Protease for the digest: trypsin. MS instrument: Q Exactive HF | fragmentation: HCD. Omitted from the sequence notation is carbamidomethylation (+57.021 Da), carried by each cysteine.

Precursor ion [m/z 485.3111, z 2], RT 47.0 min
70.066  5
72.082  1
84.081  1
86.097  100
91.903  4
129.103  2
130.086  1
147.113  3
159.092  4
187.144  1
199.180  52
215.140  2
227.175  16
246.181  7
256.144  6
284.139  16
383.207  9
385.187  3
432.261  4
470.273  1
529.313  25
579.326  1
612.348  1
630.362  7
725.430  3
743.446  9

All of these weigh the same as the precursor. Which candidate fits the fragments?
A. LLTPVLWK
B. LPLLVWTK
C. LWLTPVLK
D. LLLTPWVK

Answer: D (LLLTPWVK).

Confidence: 99%
Identified fragments: 70.066: imm(P); 72.082: imm(V); 84.081: imm(K-NH3); 86.097: imm(L/I); 129.103: y1-H2O; 130.086: y1-NH3; 147.113: y1; 159.092: imm(W); 187.144: int(LT-CO); 199.180: a2; 215.140: int(LT); 227.175: b2; 246.181: y2; 256.144: int(PW-CO); 284.139: int(PW); 383.207: int(PWV); 385.187: int(TPW); 432.261: y3; 529.313: y4; 612.348: y5-H2O; 630.362: y5; 725.430: y6-H2O; 743.446: y6